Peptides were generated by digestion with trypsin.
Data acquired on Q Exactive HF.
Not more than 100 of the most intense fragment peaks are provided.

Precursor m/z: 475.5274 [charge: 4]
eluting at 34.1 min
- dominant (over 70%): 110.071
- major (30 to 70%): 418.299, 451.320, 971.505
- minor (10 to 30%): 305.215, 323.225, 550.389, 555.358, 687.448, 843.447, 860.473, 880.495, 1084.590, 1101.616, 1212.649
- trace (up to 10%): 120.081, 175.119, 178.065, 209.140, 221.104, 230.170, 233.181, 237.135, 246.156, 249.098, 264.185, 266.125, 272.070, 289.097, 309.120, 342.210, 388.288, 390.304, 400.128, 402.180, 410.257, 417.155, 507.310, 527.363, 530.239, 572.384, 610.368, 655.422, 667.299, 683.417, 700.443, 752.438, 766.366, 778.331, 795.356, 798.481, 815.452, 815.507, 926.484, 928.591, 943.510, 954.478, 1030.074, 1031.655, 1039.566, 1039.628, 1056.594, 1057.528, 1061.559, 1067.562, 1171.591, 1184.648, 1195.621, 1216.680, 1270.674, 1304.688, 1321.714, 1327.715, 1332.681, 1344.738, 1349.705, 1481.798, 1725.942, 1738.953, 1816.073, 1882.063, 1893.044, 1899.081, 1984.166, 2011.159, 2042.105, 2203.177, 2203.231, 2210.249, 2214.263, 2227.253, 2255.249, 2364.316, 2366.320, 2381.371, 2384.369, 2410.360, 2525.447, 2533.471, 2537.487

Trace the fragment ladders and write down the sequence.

The neutral mass of the precursor (m/z 475.5274, 4+) is 1898.080 Da.

The y-ion series, read from the C-terminus, with a start of 19.018 (water plus a proton):
y1 451.320: +432.302 = K(+304.21)
y2 550.389: +99.069 = V
y3 687.448: +137.059 = H
y4 815.507: +128.059 = Q
y5 928.591: +113.084 = L/I
y7 1216.680: +288.089 = a mass that would fit C(+57.02) + Q
y8 1344.738: +128.058 = Q
y9 1481.798: +137.060 = H
Subtracting the last y ion from MH+: 417.29 = L/I with the terminal +304.21

We read the b series from the N-terminus, starting from a proton (1.007):
b1 418.299: +417.292 = L/I with the terminal +304.21
b2 555.358: +137.059 = H
b3 683.417: +128.059 = Q
b4 843.447: +160.030 = C(+57.02)
b5 971.505: +128.058 = Q
b6 1084.590: +113.085 = L/I
b7 1212.649: +128.059 = Q
b8 1349.705: +137.056 = H
From the last b ion up to MH+ less water: 531.37 = a mass that would fit K(+304.21) + V

Matched to [+304.2071]-IHQC[+57.0215]QLQHVK[+304.2071], 1898.081 Da calc. These steps cannot tell L from I.

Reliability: 99%
Assignments: 110.071 is imm H, 451.320 is y1, 971.505 is b5, 418.299 is b1, 550.389 is y2, 1084.590 is b6, 555.358 is b2, 1212.649 is b7, 687.448 is y3, 843.447 is b4, 305.215 is intact tag, 342.210 is b3^2, 390.304 is a1, 943.510 is a5, 1056.594 is a6, 1195.621 is b7-17, 815.452 is a4, 289.097 is internal QC[+57.0215], 683.417 is b3, 954.478 is b5-17, 527.363 is a2, 1216.680 is y7, 1349.705 is b8, 1481.798 is y9, 1067.562 is b6-17, 1899.081 is parent, 209.140 is internal HV-28, 1327.715 is y8-17, 798.481 is y4-17, 655.422 is a3, 1184.648 is a7, 402.180 is internal C[+57.0215]QL, 266.125 is internal HQ, 237.135 is internal HV, 928.591 is y5, 417.155 is internal QC[+57.0215]Q, 1039.628 is y6-17, 530.239 is internal QC[+57.0215]QL, 1344.738 is y8, 1332.681 is b8-17, 1321.714 is a8, 815.507 is y4